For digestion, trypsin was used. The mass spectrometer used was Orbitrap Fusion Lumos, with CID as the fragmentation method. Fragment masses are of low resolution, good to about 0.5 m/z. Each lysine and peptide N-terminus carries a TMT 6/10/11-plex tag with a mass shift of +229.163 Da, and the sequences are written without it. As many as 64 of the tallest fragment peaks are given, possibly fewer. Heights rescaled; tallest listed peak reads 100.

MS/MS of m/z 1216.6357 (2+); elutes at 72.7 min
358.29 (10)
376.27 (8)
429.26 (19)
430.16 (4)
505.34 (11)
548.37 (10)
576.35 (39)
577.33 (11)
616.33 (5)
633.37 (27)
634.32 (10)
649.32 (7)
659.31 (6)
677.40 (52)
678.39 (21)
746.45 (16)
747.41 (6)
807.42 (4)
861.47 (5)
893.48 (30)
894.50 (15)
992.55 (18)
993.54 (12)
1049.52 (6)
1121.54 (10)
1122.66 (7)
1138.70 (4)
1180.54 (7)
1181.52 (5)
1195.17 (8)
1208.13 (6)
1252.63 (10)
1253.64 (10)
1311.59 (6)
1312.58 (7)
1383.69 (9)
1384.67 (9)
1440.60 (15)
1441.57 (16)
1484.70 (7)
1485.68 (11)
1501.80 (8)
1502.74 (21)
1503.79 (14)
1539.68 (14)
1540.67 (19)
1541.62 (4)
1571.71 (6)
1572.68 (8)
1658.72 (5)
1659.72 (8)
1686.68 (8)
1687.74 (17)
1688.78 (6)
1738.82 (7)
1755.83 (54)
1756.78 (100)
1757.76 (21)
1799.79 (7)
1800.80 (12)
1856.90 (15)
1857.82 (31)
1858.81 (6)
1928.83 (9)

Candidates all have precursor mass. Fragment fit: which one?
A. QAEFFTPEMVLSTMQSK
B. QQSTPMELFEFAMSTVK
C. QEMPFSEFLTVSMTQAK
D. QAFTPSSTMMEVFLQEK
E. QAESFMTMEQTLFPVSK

Candidate D, QAFTPSSTMMEVFLQEK.

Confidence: 99%
Labelled peaks: 358.29 (b1), 376.27 (y1), 429.26 (b2), 430.16 (b2 M+1), 505.34 (y2), 548.37 (a3), 576.35 (b3), 577.33 (b3 M+1), 616.33 (y3-NH3), 633.37 (y3), 634.32 (y3 M+1), 649.32 (a4), 659.31 (b4-H2O), 677.40 (b4), 678.39 (b4 M+1), 746.45 (y4), 747.41 (y4 M+1), 861.47 (b6), 893.48 (y5), 894.50 (y5 M+1), 992.55 (y6), 993.54 (y6 M+1), 1049.52 (b8), 1121.54 (y7), 1122.66 (y7 M+1), 1180.54 (b9), 1181.52 (b9 M+1), 1252.63 (y8), 1311.59 (b10), 1383.69 (y9), 1384.67 (y9 M+1), 1440.60 (b11), 1441.57 (b11 M+1), 1484.70 (y10), 1539.68 (b12), 1571.71 (y11), 1686.68 (b13), 1738.82 (y13-NH3), 1755.83 (y13), 1799.79 (b14), 1856.90 (y14)